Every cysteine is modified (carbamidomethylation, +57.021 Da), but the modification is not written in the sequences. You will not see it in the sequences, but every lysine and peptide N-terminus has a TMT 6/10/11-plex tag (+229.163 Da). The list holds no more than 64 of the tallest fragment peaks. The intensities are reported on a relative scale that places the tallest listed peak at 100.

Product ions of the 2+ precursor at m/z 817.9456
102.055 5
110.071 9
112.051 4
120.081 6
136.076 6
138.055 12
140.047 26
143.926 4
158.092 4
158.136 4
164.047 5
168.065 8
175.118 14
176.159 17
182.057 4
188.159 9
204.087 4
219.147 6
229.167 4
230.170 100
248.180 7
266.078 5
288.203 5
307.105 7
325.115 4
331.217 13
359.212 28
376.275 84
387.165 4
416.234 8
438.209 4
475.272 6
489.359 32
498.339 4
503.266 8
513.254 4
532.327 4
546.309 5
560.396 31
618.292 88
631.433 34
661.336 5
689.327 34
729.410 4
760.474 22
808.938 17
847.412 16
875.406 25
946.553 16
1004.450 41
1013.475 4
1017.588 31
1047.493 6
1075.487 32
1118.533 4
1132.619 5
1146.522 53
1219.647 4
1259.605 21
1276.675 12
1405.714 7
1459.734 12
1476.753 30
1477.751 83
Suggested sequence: EGSDAWEAAIK
P(correct): 99%
Modified residues: only the fixed ones
Formula: C67[13C]8H117N15[15N]2O23
Calculated monoisotopic mass: 1633.8717 Da
Mass error: +3.0 ppm
Share of listed intensity explained: 70%
Cleavages seen: 10 of 10
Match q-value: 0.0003
Measured neutral mass: 1633.877 Da
Annotation:
- 102.055: imm E
- 230.170: intact tag
- 331.217: a1+
- 359.212: b1+
- 376.275: y1+
- 387.165: int AWE
- 416.234: b2+
- 475.272: a3+
- 489.359: y2+
- 503.266: b3+
- 560.396: y3+
- 618.292: b4+
- 631.433: y4+
- 661.336: a5+
- 689.327: b5+
- 760.474: y5+
- 808.938: precursor-H2O++
- 847.412: a6+
- 875.406: b6+
- 946.553: y6+
- 1004.450: b7+
- 1017.588: y7+
- 1047.493: a8+
- 1075.487: b8+
- 1118.533: a9+
- 1132.619: y8+
- 1146.522: b9+
- 1219.647: y9+
- 1259.605: b10+
- 1276.675: y10+

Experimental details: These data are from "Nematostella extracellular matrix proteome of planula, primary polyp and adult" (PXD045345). Species of origin: Nematostella vectensis. Enzymatic digestion was performed using trypsin. The mass spectrometer was Q Exactive.